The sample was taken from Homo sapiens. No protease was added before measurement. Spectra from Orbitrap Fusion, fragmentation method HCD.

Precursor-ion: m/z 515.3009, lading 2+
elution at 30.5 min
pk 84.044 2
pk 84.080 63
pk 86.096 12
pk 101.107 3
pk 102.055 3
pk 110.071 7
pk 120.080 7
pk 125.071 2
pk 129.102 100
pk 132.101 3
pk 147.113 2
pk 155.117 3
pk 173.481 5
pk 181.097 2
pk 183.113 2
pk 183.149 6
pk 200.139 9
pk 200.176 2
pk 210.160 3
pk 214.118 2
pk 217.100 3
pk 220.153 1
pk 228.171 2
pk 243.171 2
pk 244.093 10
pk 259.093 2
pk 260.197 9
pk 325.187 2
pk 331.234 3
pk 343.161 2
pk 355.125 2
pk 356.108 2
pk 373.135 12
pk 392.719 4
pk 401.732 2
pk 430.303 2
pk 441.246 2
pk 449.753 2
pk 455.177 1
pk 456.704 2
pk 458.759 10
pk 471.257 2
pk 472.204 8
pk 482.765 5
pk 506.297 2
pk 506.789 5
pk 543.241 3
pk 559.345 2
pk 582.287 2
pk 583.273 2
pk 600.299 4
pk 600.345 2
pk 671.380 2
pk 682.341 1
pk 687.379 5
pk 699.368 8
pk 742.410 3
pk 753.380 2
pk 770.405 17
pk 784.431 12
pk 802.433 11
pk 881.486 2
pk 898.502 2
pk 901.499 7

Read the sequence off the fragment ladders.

With m/z 515.3009 and charge 2+, the precursor has a neutral mass of 1028.587 Da.

y series | from C-terminus | start H2O + H+ (19.018):
y1 132.101: +113.083 = L/I
y2 260.197: +128.096 = K
y3 331.234: +71.037 = A
y4 430.303: +99.069 = V
y5 559.345: +129.042 = E
y7 802.433: +243.088 = a gap, perhaps D + Q, or E + N, or G + W
y8 901.499: +99.066 = V
Spacing between the final y ion and MH+: 128.10 = K

b ions, from the N-terminus, starting at a proton (1.007):
b2 228.171: +227.164 = a gap, perhaps K + V
b4 471.257: +243.086 = a gap, perhaps D + Q, or E + N, or G + W
b5 600.299: +129.042 = E
b6 699.368: +99.069 = V
b7 770.405: +71.037 = A
b8 898.502: +128.097 = K
Step from the final b ion to the whole peptide (MH+ - H2O): 113.08 = L/I

Combined: KV[243.086 Da]EVAKL. These steps give only the mass of each gap. I and L are not distinguished.

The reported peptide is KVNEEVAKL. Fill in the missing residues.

243.086 = NE (calculated 243.086)
Calculated mass 1028.587 Da; observed 1028.587 Da.

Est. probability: 0.99
Annotated peaks: immonium E-18 at 84.044; immonium K-17 at 84.080; immonium L/I at 86.096; a1 at 101.107; immonium E at 102.055; y1 at 132.101; a2 at 200.176; b2-18 at 210.160; b2 at 228.171; y2-17 at 243.171; y2 at 260.197; b3-17 at 325.187; y3 at 331.234; internal VNE at 343.161; internal NEE-18 at 355.125; internal NEE at 373.135; y4 at 430.303; b8^2+ at 449.753; b4 at 471.257; internal VNEE at 472.204; prec-18^2+ at 506.297; prec-17^2+ at 506.789; y5 at 559.345; b5-18 at 582.287; b5-17 at 583.273; b5 at 600.299; b6-17 at 682.341; b6 at 699.368; a7 at 742.410; b7-17 at 753.380; b7 at 770.405; y7 at 802.433; b8 at 898.502; y8 at 901.499